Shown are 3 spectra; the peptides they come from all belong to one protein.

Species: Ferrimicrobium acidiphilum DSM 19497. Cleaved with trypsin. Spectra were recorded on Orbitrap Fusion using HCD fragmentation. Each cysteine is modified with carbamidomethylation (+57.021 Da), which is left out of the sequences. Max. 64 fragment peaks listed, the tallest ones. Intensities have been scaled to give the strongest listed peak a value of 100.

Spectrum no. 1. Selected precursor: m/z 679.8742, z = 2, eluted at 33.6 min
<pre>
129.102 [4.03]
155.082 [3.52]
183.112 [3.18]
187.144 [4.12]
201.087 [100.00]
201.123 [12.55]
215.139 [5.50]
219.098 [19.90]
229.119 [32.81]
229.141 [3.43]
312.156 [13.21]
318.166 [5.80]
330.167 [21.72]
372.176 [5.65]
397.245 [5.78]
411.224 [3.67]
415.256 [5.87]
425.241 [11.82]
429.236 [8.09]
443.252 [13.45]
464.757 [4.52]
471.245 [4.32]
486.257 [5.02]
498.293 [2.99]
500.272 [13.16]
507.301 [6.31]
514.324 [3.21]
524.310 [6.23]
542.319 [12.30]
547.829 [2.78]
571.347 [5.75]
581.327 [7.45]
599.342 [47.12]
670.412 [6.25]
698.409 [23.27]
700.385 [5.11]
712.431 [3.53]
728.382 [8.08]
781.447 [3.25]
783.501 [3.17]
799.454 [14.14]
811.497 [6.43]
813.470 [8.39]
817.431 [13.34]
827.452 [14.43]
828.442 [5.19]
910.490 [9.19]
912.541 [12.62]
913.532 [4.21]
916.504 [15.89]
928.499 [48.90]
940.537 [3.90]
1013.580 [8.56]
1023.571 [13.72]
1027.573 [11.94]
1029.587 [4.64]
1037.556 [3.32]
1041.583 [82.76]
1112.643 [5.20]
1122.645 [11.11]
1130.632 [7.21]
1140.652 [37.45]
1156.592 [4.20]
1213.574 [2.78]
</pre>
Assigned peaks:
y2 +EA: 219.098
y3 +V: 318.166
y7: 817.431
y8 +V: 916.504
y9 +I: 1029.587
y10 +T: 1130.632
b2 +LD: 229.119
b3 +T: 330.167
b4 +I: 443.252
b5 +V: 542.319
b6 +K: 670.412
b7 +E: 799.454
b8 +E: 928.499
b8^2+: 464.757
b9 +L: 1041.583
b10 +V: 1140.652
y2-H2O: 201.087
b3-H2O: 312.156
b4-H2O: 425.241
b5-H2O: 524.310
b7-H2O: 781.447
b8-H2O: 910.490
b9-H2O: 1023.571
b10-H2O: 1122.645
a2: 201.123
a4: 415.256
a5: 514.324
internal TI-CO: 187.144
internal TI: 215.139
internal EEL: 372.176
internal DTIV: 429.236
internal EELV: 471.245
internal VKEE: 486.257
internal KEEL: 500.272
Candidate peptides:
1) LDTIVKEELVEA | firm, 99%

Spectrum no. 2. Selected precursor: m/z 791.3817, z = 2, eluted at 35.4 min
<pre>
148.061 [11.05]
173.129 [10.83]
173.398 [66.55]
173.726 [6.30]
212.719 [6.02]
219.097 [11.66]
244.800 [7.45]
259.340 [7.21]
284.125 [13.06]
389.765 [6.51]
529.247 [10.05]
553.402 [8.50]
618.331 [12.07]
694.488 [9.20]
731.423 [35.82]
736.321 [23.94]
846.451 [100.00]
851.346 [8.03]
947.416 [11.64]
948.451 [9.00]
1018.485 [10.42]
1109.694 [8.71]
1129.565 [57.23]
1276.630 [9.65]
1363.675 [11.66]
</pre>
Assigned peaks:
y1 +E: 148.061
y2 +A: 219.097
y7: 736.321
y8 +D: 851.346
b5: 618.331
b6 +I: 731.423
b7 +D: 846.451
b10 +PGE: 1129.565
b11 +F: 1276.630
b12 +S: 1363.675
internal PGE: 284.125
Candidate peptides:
1) RSQFVIDPGEFSAE | firm, 99%

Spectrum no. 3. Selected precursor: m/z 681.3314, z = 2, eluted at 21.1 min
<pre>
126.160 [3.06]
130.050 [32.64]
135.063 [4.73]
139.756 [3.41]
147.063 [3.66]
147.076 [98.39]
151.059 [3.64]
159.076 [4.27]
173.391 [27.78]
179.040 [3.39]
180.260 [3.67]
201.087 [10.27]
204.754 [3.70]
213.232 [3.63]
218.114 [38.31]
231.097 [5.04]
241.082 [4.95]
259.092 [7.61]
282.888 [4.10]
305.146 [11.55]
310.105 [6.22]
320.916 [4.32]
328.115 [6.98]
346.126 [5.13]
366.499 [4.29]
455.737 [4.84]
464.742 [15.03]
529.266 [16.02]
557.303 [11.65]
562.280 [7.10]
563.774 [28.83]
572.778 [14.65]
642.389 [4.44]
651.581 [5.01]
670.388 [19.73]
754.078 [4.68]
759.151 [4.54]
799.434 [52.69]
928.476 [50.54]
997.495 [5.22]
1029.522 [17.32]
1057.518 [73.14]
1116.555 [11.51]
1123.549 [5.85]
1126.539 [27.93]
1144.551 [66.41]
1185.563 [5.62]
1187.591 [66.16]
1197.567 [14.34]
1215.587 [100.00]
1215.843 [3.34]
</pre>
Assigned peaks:
y1 +Q: 147.076
y2 +A: 218.114
y3 +S: 305.146
b5: 557.303
b6 +L: 670.388
b7 +E: 799.434
b8 +E: 928.476
b8^2+: 464.742
b9 +E: 1057.518
b9^2+: 529.266
b10 +S: 1144.551
b10^2+: 572.778
b11 +A: 1215.587
y1-NH3: 130.050
y2-NH3: 201.087
b8-H2O^2+: 455.737
b10-H2O: 1126.539
b10-H2O^2+: 563.774
b11-H2O: 1197.567
a9: 1029.522
a10: 1116.555
a11: 1187.591
internal SA: 159.076
internal TE: 231.097
internal EE-H2O: 241.082
internal EE: 259.092
internal EES-H2O: 328.115
internal EES: 346.126
Candidate peptides:
1) LGRTELEEESAQ | firm, 99%

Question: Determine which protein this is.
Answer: DNA topoisomerase (ATP-hydrolyzing) (gyrA, A0A0D8FTI6).

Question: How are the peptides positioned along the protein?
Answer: LGRTELEEESAQ (440-451), LDTIVKEELVEA (469-480), RSQFVIDPGEFSAE (489-502).

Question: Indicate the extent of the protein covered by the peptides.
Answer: That is 38 of 820 residues, so 5%.